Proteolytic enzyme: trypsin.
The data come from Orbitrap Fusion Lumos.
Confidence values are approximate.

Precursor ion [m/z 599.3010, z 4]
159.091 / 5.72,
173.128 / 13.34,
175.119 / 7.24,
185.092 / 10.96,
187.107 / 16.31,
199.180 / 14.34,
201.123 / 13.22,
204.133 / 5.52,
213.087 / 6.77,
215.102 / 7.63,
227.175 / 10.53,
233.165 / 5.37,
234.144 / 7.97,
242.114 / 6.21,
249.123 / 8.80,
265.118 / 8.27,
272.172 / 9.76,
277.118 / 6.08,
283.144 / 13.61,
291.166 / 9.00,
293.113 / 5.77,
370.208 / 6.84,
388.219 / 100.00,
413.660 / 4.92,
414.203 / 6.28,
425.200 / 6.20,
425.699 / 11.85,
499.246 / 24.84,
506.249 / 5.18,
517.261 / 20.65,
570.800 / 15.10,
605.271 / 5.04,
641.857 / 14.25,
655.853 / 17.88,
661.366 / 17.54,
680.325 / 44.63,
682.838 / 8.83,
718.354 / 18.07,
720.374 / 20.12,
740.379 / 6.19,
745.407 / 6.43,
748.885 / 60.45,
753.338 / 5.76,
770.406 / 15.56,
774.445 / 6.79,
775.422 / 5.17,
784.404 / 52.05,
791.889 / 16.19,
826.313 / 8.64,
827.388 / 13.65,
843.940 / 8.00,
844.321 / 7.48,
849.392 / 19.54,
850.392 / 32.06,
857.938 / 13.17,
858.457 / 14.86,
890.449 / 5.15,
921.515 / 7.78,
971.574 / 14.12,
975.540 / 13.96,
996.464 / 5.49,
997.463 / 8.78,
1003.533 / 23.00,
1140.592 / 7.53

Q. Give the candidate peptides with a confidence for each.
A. WRYPSLSIHGIEGAFYEPGSK [99%]

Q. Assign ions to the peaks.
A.
* 388.219 = y4
* 748.885 = b13(2+)
* 784.404 = b14(2+)
* 680.325 = y6
* 499.246 = y5-H2O
* 1003.533 = b8
* 517.261 = y5
* 720.374 = b12(2+)
* 655.853 = b11(2+)
* 570.800 = b9(2+)
* 975.540 = a8
* 827.388 = y7
* 173.128 = int SL-CO
* 201.123 = int SL
* 857.938 = b15(2+)
* 185.092 = int PS
* 291.166 = y3
* 265.118 = int YE-CO
* 234.144 = y2
* 1140.592 = b9
* 370.208 = y4-H2O
* 414.203 = y7(2+)
* 242.114 = int PGS
* 293.113 = int YE
* 159.091 = W immonium
* 506.249 = b3
* 890.449 = b7

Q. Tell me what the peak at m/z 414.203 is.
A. What appears at m/z 414.203 is y7(2+), namely the last 7 residues (FYEPGSK), charge 2+.

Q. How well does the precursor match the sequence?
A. The computed m/z is 599.3024; the error is therefore -2.3 ppm.